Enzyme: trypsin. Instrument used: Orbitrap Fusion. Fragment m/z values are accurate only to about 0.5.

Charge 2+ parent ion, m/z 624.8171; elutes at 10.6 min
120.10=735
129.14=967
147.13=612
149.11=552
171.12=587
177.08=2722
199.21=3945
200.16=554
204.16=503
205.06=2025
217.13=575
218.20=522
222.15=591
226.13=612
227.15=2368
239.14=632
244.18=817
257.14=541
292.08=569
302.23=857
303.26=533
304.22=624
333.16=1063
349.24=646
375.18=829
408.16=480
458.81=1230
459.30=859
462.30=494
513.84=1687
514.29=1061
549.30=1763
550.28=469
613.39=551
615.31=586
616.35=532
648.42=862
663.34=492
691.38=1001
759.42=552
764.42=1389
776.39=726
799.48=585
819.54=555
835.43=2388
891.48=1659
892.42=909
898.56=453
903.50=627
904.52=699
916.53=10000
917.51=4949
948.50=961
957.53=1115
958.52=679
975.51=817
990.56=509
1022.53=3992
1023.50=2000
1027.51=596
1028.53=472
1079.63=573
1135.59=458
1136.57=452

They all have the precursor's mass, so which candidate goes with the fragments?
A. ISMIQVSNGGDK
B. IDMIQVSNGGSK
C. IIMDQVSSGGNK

Choose C, IIMDQVSSGGNK. In terms of matched b and y ions, the counts are 5 for A, 7 for B and 10 for C.

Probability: 0.99
Fragment annotation: 147.13 y1, 375.18 y4, 462.30 y5, 549.30 y6, 648.42 y7, 776.39 y8, 891.48 y9, 1022.53 y10, 1135.59 y11, 227.15 b2, 129.14 y1-18, 244.18 y2-17, 199.21 a2, 903.50 a9, 550.28 y6 iso1, 892.42 y9 iso1, 1023.50 y10 iso1